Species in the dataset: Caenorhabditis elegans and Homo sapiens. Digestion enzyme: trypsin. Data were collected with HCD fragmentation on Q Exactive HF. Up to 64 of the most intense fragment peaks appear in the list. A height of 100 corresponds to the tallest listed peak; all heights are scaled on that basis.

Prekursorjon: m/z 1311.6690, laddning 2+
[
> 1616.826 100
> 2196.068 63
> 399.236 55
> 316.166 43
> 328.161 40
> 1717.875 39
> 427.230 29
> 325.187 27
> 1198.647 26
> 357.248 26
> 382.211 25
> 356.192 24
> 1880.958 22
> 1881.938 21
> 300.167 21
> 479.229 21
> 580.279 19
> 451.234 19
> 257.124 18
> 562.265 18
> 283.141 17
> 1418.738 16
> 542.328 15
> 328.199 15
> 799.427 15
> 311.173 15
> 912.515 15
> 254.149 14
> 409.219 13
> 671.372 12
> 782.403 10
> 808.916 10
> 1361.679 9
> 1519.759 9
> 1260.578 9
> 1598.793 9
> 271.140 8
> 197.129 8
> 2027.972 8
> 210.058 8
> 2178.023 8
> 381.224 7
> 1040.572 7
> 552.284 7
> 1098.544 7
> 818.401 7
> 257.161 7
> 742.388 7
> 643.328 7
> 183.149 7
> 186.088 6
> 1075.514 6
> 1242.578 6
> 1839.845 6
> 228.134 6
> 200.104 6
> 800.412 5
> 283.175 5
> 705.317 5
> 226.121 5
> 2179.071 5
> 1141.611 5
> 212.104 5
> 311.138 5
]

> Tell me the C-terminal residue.
The residue is lysine (K).

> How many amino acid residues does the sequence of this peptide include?
The peptide has 27 residues.

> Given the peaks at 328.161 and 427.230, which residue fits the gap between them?
Gap 99.069: valine (V), residue mass 99.068.

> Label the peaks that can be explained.
m/z 357.25: y3+ +PIK
m/z 542.33: y6+ +GGA
m/z 671.37: y7+ +E
m/z 799.43: y8+ +Q
m/z 912.52: y9+ +I
m/z 1040.57: y10+ +Q
m/z 1141.61: y11+ +T
m/z 1198.65: y12+ +G
m/z 1361.68: y13+ +Y
m/z 1418.74: y14+ +G
m/z 1519.76: y15+ +T
m/z 1616.83: y16+ +P
m/z 808.92: y16++
m/z 1717.88: y17+ +T
m/z 1880.96: y18+ +Y
m/z 2027.97: y19+ +F
m/z 2196.07: y21+ +PA
m/z 1098.54: y21++
m/z 200.10: b3+ +AAG
m/z 271.14: b4+ +A
m/z 328.16: b5+ +G
m/z 427.23: b6+ +V
m/z 742.39: b9+ +PAF
m/z 782.40: y8-NH3+
m/z 1598.79: y16-H2O+
m/z 800.41: y16-NH3++
m/z 2179.07: y21-NH3+
m/z 409.22: b6-H2O+
m/z 2178.02: b23-NH3+
m/z 300.17: a5+
m/z 399.24: a6+
m/z 186.09: GAG internal
m/z 197.13: VP internal
m/z 226.12: GAP internal
m/z 228.13: AGV internal
m/z 254.15: GVP internal
m/z 257.12: AGAG internal
m/z 283.14: GGAP internal
m/z 311.14: FY internal
m/z 316.17: PAF internal
m/z 325.19: AGVP internal
m/z 479.23: PAFY internal
m/z 580.28: PAFYT internal

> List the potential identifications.
AAGAGVPAFYTPTGYGTQIQEGGAPIK
Est. probability: 0.99
Other contenders: none

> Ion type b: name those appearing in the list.
b3, b4, b5, b6 and b9.

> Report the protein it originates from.
Probable succinyl-CoA:3-ketoacid coenzyme A transferase, mitochondrial (C05C10.3, Q09450, Caenorhabditis elegans), residues 144 to 170.